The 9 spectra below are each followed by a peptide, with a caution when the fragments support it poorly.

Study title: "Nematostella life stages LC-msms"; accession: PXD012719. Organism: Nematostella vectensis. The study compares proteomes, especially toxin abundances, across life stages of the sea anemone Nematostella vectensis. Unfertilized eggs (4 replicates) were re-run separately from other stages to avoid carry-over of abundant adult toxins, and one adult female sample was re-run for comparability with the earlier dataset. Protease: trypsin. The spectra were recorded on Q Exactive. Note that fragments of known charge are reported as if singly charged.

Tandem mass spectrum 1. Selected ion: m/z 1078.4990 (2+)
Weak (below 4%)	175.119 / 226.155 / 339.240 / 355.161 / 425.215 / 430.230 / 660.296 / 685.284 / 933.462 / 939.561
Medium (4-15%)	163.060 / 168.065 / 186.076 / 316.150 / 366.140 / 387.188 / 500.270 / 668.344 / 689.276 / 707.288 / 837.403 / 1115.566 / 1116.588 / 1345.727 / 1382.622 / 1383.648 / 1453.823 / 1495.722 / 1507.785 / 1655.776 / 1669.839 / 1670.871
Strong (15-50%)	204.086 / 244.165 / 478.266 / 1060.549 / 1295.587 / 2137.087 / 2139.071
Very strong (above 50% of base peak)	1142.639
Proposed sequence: SDIALC[+57.0215]ISPPSSGSDKDYSR picked at isotope +1, probability 90%
Formula: C89H143N25O35S; Theoretical neutral mass: 2153.9899 Da; Organism: Nematostella vectensis
Annotated peaks:
* 175.119 = y(1)
* 316.150 = b(3)
* 387.188 = b(4)
* 425.215 = y(3)
* 500.270 = b(5)
* 660.296 = b(6)
* 668.344 = y(5)
* 1295.587 = y(12)
* 1382.622 = y(13)

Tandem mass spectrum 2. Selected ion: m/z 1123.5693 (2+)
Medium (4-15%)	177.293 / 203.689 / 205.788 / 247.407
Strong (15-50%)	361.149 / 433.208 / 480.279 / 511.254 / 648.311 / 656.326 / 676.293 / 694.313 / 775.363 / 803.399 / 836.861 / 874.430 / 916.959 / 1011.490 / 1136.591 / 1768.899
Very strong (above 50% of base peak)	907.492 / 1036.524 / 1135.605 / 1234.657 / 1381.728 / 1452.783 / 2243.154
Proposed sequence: YGSAVDTVAFVVEGAEAVVYAK picked at isotope +1, probability 90%
Formula: C103H157N23O33; Theoretical neutral mass: 2244.1314 Da; Organism: Nematostella vectensis
Annotated peaks:
* 361.149 = b(4)-H2O
* 480.279 = y(4)
* 676.293 = b(7)-H2O
* 694.313 = b(7)
* 775.363 = b(8)-H2O
* 907.492 = y(9)
* 1011.490 = b(10)
* 1036.524 = y(10)
* 1135.605 = y(11)
* 1234.657 = y(12)
* 1381.728 = y(13)
* 1452.783 = y(14)

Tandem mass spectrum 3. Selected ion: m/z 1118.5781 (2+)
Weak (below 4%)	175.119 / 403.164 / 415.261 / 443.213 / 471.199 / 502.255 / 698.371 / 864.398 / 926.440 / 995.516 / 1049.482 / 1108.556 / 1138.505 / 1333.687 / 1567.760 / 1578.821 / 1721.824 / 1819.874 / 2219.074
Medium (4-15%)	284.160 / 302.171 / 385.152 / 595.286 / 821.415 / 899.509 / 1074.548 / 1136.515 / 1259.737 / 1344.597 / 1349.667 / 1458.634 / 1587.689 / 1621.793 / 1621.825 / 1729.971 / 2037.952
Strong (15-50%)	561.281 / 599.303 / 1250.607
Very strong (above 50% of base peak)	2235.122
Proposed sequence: ELEAITPNNDDIIVVPPEEK picked at isotope +1, probability 70% / other, probability 30%
Annotated peaks:
* 443.213 = b(4)
* 502.255 = y(4)
* 599.303 = y(5)
* 698.371 = y(6)

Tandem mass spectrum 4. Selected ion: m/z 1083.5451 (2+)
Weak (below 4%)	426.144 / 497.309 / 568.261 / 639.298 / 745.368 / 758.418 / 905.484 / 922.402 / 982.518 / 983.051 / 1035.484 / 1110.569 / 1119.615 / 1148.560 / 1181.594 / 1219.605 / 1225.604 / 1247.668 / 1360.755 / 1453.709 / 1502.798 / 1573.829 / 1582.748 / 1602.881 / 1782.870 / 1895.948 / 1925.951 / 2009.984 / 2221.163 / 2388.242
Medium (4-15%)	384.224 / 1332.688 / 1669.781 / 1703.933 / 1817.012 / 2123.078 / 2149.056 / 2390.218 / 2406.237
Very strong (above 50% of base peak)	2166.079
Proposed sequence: [+43.0058]-INLLSEDLDKTLEAYEEK, probability 40% / other, probability 60%
Annotated peaks:
* 384.224 = b(3)
* 497.309 = b(4)
* 568.261 = y(4)
* 639.298 = y(5)
* 1110.569 = y(9)
* 1225.604 = y(10)
* 1453.709 = y(12)
* 1582.748 = y(13)
* 1669.781 = y(14)
* 1782.870 = y(15)
* 1895.948 = y(16)
* 2009.984 = y(17)
* 2166.079 = precursor

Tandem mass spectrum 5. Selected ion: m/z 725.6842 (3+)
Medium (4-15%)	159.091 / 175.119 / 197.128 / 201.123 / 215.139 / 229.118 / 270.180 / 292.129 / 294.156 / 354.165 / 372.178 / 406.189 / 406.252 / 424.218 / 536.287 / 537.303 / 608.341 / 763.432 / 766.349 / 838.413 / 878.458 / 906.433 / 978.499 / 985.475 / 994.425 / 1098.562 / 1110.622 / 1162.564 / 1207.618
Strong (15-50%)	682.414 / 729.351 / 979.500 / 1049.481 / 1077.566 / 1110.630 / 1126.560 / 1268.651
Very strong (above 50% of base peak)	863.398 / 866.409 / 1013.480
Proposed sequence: RLDNTEHFLWPGFGENSR, probability 90%
Formula: C97H139N29O29; Theoretical neutral mass: 2174.0293 Da; Organism: Nematostella vectensis; Specificity: one end was not made by the enzyme
Annotated peaks:
* 159.091 = Imm-W
* 175.119 = y(1)
* 201.123 = int. LD-CO
* 229.118 = int. LD
* 729.351 = b(6)
* 766.349 = y(7)
* 838.413 = a(7)
* 863.398 = y(8)
* 866.409 = b(7)
* 1013.480 = b(8)
* 1049.481 = y(9)
* 1098.562 = a(9)
* 1126.560 = b(9)
* 1162.564 = y(10)

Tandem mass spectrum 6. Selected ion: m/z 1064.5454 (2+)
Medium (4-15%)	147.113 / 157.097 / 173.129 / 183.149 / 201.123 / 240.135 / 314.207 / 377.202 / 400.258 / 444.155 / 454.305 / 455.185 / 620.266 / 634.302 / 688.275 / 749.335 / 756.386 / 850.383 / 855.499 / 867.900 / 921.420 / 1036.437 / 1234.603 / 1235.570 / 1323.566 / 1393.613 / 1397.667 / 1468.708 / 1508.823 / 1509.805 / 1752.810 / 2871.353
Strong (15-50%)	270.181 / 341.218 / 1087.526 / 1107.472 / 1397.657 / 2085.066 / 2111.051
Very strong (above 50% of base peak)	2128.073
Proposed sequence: KVTAPAC[+57.0215]DMIFYAGTGSLLL, probability 90%
Formula: C96H154N22O28S2; Theoretical neutral mass: 2127.0744 Da; Organism: Nematostella vectensis; Specificity: one end was not made by the enzyme
Annotated peaks:
* 400.258 = b(4)
* 1087.526 = b(10)
* 1234.603 = b(11)
* 1397.657 = b(12)
* 1468.708 = b(13)
* 1752.810 = b(17)-H2O

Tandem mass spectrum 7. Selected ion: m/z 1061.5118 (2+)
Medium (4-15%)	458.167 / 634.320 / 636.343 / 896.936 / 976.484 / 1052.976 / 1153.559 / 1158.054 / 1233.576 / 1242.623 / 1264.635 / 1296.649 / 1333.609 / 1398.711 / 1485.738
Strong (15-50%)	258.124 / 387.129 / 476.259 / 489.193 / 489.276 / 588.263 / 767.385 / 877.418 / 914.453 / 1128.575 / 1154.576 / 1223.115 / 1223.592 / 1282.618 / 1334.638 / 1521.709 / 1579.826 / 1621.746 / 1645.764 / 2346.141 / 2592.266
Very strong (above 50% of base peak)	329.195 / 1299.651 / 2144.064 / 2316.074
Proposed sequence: AWIETWTEQVENGTFPGR picked at isotope +1, probability 99%
Formula: C96H137N25O30; Theoretical neutral mass: 2119.9963 Da; Organism: Nematostella vectensis
Annotated peaks:
* 258.124 = b(2)
* 329.195 = y(3)
* 476.259 = y(4)
* 634.320 = y(6)
* 877.418 = y(8)
* 976.484 = y(9)
* 1233.576 = y(11)
* 1334.638 = y(12)
* 1621.746 = y(14)
* 1645.764 = b(14)

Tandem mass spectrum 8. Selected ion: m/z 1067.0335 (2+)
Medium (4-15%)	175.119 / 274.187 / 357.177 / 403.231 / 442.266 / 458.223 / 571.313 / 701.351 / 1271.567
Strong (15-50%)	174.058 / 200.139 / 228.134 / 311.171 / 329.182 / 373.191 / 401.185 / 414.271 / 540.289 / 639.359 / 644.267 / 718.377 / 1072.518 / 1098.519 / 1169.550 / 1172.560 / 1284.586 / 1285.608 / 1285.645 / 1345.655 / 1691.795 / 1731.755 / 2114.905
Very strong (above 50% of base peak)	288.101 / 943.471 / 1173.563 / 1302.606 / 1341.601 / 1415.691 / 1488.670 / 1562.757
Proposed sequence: LTNIEFIETEPEENEVVK, probability 40% / other, probability 60%
Annotated peaks:
* 200.139 = int. NI-CO
* 228.134 = int. NI
* 311.171 = b(3)-H2O
* 329.182 = b(3)
* 357.177 = int. NIE
* 414.271 = a(4)
* 442.266 = b(4)
* 458.223 = int. TNIE
* 571.313 = b(5)
* 701.351 = b(6)-NH3
* 718.377 = b(6)
* 943.471 = y(8)
* 1072.518 = y(9)
* 1173.563 = y(10)
* 1284.586 = y(11)-H2O
* 1302.606 = y(11)
* 1415.691 = y(12)
* 1562.757 = y(13)
* 1691.795 = y(14)

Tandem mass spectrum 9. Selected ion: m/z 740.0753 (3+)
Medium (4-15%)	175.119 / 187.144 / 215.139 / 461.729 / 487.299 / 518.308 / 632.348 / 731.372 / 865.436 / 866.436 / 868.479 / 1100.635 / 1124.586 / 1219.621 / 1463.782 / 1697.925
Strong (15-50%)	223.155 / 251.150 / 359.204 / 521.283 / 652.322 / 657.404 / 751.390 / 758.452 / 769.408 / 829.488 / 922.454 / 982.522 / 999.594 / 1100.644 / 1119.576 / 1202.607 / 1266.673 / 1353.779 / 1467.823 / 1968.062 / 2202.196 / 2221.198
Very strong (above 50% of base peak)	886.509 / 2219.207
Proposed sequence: HIGNVMVNGPVTLGATGLKPSR, probability 75% / other, probability 25%
Annotated peaks:
* 175.119 = y(1)
* 187.144 = int. TL-CO
* 215.139 = int. TL
* 223.155 = a(2)
* 251.150 = b(2)
* 359.204 = y(3)
* 461.729 = b(9)++
* 487.299 = y(4)
* 521.283 = b(5)
* 652.322 = b(6)
* 657.404 = y(6)
* 751.390 = b(7)
* 758.452 = y(7)
* 829.488 = y(8)
* 865.436 = b(8)
* 886.509 = y(9)
* 922.454 = b(9)
* 999.594 = y(10)
* 1100.644 = y(11)
* 1202.607 = b(12)-NH3
* 1219.621 = b(12)
* 1353.779 = y(14)
* 1467.823 = y(15)
* 1697.925 = y(17)
* 1968.062 = y(20)